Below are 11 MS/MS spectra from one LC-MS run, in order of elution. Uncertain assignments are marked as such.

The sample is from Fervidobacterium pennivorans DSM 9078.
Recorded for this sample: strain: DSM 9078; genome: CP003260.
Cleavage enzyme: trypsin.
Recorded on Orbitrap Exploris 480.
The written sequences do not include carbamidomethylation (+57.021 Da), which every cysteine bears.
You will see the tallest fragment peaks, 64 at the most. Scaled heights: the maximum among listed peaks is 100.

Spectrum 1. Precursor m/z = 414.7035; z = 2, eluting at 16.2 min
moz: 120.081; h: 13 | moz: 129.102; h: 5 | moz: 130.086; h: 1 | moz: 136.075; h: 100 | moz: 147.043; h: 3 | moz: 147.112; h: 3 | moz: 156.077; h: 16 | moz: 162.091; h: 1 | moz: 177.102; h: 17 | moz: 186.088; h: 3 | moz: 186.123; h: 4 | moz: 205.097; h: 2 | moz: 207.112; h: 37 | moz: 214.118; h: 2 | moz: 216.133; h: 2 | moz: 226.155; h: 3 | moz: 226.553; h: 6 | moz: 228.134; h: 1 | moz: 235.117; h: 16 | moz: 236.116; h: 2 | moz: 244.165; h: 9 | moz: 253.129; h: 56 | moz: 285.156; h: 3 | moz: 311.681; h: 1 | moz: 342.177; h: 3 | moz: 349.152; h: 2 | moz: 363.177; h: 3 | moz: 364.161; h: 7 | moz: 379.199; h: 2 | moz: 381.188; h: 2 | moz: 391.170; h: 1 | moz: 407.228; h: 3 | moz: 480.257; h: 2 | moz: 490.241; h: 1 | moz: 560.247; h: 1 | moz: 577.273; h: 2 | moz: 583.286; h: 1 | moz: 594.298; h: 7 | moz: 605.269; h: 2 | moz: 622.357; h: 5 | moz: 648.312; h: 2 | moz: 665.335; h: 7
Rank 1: no reliable match

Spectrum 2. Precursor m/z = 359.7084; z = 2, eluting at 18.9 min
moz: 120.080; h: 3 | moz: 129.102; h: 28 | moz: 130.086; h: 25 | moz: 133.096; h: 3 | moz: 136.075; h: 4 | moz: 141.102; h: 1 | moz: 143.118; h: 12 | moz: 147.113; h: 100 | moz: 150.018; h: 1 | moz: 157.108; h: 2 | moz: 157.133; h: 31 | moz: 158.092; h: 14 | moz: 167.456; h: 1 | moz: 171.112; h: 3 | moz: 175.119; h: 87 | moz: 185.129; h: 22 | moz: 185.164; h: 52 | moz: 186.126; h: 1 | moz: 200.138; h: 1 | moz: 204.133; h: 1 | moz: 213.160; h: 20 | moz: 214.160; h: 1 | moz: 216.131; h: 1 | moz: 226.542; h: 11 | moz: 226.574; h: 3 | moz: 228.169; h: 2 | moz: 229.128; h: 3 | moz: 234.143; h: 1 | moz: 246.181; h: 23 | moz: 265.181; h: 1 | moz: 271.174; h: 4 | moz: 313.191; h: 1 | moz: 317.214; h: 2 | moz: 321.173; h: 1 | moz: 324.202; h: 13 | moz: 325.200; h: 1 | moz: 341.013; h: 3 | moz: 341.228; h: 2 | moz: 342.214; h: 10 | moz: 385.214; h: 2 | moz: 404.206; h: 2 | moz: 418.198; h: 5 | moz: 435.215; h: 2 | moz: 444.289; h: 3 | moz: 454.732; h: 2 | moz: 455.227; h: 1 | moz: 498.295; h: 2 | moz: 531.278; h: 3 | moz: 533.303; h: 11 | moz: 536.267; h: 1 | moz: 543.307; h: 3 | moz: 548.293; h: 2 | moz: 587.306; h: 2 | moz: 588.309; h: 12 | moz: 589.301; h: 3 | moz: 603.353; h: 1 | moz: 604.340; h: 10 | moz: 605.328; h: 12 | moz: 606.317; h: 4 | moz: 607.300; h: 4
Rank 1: IGLNSSK
Assignment confidence: 90%
Elemental formula: C30H55N9O11
Error: +0.2 ppm
Backbone bonds with an ion: 6 of 6
Peaks accounted for: {"y(1)": 147.113, "y(2)": 234.143, "y(3)": 321.173, "y(4)": 435.215, "y(5)": 548.293, "y(6)": 605.328, "b(2)": 171.112, "y(1)-H2O": 129.102, "y(1)-NH3": 130.086, "y(2)-H2O": 216.131, "y(4)-NH3": 418.198, "y(5)-NH3": 531.278, "y(6)-H2O": 587.306, "y(6)-NH3": 588.309, "a(2)": 143.118}

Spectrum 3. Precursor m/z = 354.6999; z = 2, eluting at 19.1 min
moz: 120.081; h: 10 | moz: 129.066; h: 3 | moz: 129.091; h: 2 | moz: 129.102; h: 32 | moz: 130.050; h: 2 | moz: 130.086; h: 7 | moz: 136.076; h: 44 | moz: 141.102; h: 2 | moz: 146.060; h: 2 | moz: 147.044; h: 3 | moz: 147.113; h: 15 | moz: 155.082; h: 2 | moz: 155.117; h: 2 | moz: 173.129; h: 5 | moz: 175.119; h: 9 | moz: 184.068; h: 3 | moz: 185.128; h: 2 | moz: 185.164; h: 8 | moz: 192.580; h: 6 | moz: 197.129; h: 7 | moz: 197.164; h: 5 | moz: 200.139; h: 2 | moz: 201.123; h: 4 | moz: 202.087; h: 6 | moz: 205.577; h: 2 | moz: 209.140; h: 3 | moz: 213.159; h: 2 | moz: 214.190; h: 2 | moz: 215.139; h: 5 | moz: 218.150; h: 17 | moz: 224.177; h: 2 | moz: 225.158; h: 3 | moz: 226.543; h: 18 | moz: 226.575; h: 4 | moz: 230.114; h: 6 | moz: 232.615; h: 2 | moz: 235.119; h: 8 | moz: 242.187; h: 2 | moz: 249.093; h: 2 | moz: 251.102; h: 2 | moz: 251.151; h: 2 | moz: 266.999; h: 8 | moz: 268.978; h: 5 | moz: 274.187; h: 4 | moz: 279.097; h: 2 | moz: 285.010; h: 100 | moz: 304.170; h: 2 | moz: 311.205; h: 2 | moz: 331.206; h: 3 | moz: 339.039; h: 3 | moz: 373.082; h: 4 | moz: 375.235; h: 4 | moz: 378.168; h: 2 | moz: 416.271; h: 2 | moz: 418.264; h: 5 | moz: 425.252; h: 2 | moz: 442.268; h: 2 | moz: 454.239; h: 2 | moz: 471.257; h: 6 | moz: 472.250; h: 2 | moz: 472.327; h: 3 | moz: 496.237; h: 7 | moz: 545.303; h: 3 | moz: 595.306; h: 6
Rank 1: unidentified

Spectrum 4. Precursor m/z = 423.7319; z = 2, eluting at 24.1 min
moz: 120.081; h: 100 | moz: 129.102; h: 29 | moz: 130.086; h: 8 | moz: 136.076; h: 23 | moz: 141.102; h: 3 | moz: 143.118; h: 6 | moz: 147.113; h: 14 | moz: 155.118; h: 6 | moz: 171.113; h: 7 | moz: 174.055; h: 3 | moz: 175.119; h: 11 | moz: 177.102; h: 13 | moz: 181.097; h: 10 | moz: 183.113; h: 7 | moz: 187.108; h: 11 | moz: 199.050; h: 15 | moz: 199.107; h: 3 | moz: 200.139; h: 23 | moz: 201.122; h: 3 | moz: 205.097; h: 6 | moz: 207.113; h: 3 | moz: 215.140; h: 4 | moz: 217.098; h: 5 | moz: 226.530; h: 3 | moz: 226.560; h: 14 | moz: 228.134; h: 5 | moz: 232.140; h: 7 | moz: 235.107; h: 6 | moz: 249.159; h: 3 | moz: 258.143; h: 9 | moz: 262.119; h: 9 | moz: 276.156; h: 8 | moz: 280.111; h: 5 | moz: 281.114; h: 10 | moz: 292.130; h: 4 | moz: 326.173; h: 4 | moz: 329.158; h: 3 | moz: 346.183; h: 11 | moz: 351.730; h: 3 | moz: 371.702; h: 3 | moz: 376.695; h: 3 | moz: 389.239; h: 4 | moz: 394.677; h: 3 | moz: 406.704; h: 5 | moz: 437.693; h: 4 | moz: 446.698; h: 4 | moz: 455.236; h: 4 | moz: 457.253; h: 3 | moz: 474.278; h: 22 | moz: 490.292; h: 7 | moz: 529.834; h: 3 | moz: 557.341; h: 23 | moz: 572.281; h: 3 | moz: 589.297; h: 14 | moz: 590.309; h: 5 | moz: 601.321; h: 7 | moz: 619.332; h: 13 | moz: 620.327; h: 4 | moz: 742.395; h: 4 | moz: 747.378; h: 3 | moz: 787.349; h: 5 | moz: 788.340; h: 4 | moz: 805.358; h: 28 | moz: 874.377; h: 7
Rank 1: NLTEIEK
Assignment confidence: 50%
Close rivals: another sequence or form (50%)
Peaks accounted for: {"y(1)": 147.113, "y(2)": 276.156, "y(3)": 389.239, "y(5)": 619.332, "b(2)": 228.134, "y(1)-H2O": 129.102, "y(1)-NH3": 130.086, "y(2)-H2O": 258.143, "y(5)-H2O": 601.321, "a(2)": 200.139}

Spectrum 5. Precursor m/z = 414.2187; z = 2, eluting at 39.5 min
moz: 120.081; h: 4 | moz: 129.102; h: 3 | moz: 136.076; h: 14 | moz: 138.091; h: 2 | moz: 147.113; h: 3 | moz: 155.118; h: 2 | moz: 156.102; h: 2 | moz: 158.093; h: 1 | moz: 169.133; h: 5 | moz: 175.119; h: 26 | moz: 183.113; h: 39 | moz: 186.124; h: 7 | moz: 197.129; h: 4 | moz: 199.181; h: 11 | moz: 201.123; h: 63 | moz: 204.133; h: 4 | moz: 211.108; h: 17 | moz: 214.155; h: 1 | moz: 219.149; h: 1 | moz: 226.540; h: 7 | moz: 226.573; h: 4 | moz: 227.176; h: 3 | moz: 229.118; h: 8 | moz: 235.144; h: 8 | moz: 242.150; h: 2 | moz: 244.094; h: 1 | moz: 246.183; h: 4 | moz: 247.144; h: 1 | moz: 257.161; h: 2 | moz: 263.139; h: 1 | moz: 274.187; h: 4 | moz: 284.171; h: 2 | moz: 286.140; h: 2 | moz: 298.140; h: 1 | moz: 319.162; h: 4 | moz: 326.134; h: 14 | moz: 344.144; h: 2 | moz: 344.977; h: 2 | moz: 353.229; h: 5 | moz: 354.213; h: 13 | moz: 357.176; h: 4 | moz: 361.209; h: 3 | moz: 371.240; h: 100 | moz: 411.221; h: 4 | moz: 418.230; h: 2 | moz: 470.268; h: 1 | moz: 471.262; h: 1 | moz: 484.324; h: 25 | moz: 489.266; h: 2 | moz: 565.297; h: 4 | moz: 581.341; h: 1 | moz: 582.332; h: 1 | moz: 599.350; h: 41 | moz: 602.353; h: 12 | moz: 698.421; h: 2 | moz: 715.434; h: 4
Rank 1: YVFVDGK
Assignment confidence: 75%
Close rivals: another sequence or form (25%)
Peaks accounted for: {"y(1)": 147.113, "y(2)": 204.133, "y(3)": 319.162, "y(4)": 418.230, "y(5)": 565.297, "b(2)": 263.139, "y(1)-H2O": 129.102, "y(2)-H2O": 186.124, "a(2)": 235.144, "immonium F": 120.081, "immonium Y": 136.076}
Another precursor seems to contribute: EVDIPVR [z=2] - y(1) 175.119, b(2) 229.118, y(2) 274.187, b(3) 344.144, y(3) 371.240, y(4) 484.324, y(5) 599.350, y(6) 698.421

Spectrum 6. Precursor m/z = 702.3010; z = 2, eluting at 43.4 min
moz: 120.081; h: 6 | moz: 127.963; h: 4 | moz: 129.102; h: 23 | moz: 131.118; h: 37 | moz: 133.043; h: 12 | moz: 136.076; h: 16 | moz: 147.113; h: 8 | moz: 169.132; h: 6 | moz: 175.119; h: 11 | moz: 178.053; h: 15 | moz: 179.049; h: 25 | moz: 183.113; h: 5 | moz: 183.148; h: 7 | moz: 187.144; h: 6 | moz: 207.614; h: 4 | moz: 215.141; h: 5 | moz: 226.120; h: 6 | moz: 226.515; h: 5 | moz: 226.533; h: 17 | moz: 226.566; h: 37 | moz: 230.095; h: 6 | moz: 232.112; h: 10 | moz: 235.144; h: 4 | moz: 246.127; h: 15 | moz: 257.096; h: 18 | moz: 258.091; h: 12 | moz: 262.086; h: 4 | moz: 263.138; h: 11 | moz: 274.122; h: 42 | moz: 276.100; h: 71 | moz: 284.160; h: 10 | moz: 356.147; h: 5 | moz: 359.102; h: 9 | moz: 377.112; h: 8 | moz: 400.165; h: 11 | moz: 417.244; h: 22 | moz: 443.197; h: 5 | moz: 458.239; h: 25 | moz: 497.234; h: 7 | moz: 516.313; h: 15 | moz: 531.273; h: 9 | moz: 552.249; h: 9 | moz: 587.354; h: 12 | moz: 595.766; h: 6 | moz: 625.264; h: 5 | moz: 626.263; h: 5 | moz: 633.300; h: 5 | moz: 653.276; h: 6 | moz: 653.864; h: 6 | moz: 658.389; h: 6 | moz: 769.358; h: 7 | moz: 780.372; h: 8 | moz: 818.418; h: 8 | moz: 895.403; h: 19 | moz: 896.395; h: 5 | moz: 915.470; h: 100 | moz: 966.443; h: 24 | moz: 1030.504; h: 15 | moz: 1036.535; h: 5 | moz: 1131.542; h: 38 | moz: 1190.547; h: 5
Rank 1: unknown

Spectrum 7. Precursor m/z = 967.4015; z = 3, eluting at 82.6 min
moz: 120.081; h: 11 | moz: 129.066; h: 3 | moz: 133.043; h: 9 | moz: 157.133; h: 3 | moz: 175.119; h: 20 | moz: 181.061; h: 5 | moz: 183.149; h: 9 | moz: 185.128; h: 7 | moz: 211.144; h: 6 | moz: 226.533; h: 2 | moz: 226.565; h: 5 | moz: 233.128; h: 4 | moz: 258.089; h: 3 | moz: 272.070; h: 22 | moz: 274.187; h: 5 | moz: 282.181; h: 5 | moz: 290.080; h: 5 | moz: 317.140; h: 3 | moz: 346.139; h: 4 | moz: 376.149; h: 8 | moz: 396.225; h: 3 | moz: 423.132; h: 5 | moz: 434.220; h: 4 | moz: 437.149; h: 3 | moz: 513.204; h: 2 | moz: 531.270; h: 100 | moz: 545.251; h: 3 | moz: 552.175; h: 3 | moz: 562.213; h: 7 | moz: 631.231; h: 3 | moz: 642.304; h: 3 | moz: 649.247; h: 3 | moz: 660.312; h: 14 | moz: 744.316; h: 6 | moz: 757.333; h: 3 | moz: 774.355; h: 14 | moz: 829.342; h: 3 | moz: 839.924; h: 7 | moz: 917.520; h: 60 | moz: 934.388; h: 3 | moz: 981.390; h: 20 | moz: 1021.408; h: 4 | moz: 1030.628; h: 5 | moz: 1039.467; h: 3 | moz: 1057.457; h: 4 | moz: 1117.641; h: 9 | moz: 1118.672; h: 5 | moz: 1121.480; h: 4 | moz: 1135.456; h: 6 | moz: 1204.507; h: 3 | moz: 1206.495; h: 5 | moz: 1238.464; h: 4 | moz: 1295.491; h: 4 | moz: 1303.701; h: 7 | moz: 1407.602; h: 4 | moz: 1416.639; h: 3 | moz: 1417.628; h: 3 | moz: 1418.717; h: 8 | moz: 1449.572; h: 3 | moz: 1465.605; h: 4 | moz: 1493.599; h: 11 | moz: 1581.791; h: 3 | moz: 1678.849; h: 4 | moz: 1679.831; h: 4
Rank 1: unknown
Some peaks fit a peptide that may have been co-isolated: ALAPYDGESIPGGYAIALR [z=2] - y(1) 175.119, b(2) 185.128, y(9) 917.520, y(11) 1117.641, y(13) 1303.701, y(15) 1581.791, y(16) 1678.849

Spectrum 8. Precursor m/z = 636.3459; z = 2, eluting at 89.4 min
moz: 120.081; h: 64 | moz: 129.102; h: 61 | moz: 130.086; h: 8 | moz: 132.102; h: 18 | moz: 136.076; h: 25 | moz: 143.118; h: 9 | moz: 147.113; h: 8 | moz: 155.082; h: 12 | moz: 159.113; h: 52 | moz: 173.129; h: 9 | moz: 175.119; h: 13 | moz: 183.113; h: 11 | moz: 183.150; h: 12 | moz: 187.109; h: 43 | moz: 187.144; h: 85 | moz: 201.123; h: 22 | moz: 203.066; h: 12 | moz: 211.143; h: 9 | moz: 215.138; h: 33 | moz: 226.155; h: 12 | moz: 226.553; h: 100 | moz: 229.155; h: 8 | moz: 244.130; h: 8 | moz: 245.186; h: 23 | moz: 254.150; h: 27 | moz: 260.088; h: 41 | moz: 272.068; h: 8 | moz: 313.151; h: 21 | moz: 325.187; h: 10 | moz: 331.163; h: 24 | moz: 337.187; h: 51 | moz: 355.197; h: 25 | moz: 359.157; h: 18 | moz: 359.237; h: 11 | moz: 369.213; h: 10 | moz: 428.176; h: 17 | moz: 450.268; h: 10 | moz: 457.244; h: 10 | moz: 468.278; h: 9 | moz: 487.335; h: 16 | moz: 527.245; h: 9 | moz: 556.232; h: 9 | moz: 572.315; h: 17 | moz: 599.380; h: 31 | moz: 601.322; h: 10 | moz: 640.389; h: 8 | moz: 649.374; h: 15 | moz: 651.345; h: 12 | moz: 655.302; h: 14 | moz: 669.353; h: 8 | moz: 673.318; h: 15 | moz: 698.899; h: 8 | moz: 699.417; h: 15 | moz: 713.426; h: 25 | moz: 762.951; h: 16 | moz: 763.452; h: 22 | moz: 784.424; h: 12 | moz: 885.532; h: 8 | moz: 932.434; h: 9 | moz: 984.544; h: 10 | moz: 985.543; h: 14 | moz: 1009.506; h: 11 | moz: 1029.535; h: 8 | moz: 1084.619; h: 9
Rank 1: no confident match

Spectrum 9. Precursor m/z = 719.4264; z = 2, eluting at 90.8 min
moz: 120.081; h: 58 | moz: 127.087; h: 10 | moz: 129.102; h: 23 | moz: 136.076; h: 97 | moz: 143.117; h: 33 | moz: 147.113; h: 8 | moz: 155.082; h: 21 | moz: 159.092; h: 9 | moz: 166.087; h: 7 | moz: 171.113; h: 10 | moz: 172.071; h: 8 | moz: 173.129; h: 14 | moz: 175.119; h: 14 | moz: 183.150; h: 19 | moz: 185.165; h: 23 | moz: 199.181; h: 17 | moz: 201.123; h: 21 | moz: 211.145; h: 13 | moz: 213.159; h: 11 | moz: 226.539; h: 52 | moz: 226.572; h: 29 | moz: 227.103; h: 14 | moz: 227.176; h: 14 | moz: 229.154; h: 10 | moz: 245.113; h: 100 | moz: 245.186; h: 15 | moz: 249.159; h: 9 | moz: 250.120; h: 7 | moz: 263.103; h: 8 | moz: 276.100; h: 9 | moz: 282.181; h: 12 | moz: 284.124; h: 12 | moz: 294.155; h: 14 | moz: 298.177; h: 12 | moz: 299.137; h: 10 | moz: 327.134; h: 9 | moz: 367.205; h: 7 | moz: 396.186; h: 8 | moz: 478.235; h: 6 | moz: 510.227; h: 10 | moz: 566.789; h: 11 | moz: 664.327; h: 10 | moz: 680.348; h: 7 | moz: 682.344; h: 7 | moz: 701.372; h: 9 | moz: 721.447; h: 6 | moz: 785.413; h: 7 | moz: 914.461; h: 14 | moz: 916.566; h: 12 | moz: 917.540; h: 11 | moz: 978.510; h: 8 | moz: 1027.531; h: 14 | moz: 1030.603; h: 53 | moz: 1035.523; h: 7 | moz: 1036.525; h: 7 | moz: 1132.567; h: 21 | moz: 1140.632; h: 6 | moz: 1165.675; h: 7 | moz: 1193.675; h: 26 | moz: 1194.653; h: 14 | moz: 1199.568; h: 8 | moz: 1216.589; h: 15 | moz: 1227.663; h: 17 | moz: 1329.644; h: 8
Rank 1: no peptide assigned

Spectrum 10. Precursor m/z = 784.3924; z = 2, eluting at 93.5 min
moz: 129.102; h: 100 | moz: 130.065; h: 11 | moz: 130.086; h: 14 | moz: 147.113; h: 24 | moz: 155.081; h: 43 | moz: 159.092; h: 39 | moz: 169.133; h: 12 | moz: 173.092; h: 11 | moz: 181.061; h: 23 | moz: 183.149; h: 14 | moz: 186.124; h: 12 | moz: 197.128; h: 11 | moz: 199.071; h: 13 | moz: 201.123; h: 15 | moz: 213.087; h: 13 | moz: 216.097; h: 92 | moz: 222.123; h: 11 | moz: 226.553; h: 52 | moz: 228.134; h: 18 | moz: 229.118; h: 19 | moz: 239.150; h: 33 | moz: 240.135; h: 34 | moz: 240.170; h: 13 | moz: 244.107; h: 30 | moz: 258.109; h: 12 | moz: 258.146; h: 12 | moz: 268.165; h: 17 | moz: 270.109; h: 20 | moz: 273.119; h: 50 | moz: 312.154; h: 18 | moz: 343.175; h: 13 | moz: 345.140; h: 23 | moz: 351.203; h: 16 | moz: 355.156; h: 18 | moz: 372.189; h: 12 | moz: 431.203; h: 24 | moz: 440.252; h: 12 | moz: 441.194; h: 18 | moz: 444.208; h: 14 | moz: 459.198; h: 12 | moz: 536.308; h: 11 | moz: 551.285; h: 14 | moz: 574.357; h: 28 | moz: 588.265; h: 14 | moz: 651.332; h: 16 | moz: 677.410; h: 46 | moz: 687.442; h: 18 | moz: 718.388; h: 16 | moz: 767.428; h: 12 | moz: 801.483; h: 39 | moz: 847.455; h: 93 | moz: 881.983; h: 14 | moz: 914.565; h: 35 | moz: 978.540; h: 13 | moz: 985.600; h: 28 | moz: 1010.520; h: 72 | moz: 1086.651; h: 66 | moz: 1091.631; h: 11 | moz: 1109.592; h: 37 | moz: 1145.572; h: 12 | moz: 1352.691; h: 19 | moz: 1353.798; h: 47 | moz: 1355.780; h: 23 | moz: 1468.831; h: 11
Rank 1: no peptide assigned

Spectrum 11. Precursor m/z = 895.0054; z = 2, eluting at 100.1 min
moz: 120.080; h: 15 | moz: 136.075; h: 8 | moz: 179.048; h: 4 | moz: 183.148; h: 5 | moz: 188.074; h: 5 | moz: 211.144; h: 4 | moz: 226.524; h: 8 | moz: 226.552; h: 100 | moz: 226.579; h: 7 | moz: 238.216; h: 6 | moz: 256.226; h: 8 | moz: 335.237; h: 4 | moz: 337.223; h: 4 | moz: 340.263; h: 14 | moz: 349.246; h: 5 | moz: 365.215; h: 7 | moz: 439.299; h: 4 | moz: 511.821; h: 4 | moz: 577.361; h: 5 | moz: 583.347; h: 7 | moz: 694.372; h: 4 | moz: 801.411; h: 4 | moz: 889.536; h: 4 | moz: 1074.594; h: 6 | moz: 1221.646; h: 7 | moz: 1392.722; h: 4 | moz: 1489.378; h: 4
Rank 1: no peptide assigned